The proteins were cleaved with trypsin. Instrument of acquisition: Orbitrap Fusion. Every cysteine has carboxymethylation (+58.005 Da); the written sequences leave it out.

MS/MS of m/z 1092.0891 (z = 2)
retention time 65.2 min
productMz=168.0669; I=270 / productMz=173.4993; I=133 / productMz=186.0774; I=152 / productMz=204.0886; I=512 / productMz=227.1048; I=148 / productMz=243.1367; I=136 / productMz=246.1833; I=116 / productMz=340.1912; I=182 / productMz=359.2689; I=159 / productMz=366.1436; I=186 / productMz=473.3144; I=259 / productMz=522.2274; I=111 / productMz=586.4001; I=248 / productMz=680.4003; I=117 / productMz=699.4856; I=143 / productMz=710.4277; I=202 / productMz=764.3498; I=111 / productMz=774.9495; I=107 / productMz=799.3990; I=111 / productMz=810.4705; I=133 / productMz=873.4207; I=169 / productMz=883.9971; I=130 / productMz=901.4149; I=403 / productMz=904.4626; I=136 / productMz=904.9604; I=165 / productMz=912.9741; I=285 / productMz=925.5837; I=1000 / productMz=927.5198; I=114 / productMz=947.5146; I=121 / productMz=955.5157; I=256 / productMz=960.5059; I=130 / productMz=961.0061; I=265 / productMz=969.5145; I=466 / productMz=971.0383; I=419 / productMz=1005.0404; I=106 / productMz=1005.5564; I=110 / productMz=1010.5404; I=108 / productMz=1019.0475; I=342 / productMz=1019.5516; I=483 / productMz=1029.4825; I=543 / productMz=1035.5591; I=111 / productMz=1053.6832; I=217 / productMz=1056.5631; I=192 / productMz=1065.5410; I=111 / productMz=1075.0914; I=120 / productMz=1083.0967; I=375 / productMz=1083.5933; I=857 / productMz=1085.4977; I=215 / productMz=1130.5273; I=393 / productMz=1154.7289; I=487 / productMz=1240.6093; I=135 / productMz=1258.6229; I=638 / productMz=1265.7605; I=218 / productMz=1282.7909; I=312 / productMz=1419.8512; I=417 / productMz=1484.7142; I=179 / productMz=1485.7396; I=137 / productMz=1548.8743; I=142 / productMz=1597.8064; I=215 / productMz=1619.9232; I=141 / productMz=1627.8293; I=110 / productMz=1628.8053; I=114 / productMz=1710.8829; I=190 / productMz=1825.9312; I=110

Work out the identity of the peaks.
[(246.1833, "y2 +VK"), (359.2689, "y3 +L"), (473.3144, "y4 +N"), (586.4001, "y5 +L"), (699.4856, "y6 +I"), (925.5837, "y8 +PE"), (1053.6832, "y9 +K"), (1154.7289, "y10 +T"), (1282.7909, "y11 +Q"), (1419.8512, "y12 +H"), (710.4277, "y12++"), (774.9495, "y13++ +E"), (1619.9232, "y14 +A"), (810.4705, "y14++"), (883.9971, "y15++ +F"), (927.5198, "y16++ +S"), (971.0383, "y17++ +S"), (1035.5591, "y18++ +E"), (243.1367, "b2 +IE"), (764.3498, "b7"), (901.4149, "b8 +H"), (1029.4825, "b9 +Q"), (1130.5273, "b10 +T"), (1258.6229, "b11 +K"), (1484.7142, "b13 +PE"), (1597.8064, "b14 +I"), (799.3990, "b14++"), (1710.8829, "b15 +L"), (912.9741, "b16++ +N"), (969.5145, "b17++ +L"), (1019.0475, "b18++ +V"), (1265.7605, "y11-NH3"), (1240.6093, "b11-H2O"), (904.4626, "b16-NH3++"), (960.5059, "b17-H2O++"), (961.0061, "b17-NH3++"), (1010.5404, "b18-NH3++"), (873.4207, "a8"), (1083.0967, "p-H2O++"), (1083.5933, "p-NH3++"), (227.1048, "int(PE)"), (340.1912, "int(PEI)"), (904.9604, "b16-NH3++ iso1"), (1019.5516, "b18++ iso1")]

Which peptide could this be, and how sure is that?
IESSFAEHQTKPEILNLVK - 0.99

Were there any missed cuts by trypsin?
No missed sites.

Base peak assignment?
m/z 925.5837 = y8; the last 8 residues (PEILNLVK), charge 1+.

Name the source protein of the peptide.
Collagen alpha-3(VI) chain (COL6A3, A0A8D0XST9), residues 885 to 903; it is shared, with other genes numbering 97.

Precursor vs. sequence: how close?
Referenced to the computed m/z of 1092.0890, the error is +0.1 ppm.